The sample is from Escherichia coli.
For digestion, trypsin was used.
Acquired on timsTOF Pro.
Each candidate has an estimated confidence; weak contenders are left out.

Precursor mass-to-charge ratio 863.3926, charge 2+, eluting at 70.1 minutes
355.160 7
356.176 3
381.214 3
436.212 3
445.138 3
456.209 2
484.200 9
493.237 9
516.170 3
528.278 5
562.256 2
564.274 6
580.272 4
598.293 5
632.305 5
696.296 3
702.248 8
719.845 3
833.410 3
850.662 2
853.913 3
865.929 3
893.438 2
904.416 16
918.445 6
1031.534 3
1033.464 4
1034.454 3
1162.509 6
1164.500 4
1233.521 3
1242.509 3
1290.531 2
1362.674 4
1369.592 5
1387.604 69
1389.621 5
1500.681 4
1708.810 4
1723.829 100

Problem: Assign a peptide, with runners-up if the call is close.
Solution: [-17.0265]-QNLPGAEEGDGFFYAK
Posterior probability: 0.99

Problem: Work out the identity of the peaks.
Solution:
- y3, 381.214
- y4, 528.278
- y8, 904.416
- y9, 1033.464
- y10, 1162.509
- y11, 1233.521
- y12, 1290.531
- y13, 1387.604
- y14, 1500.681
- b4, 436.212
- b5, 493.237
- b6, 564.274
- y13-H2O, 1369.592
- internal PGAE, 355.160
- internal PGAEE, 484.200

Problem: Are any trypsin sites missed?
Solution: Missed sites: 0.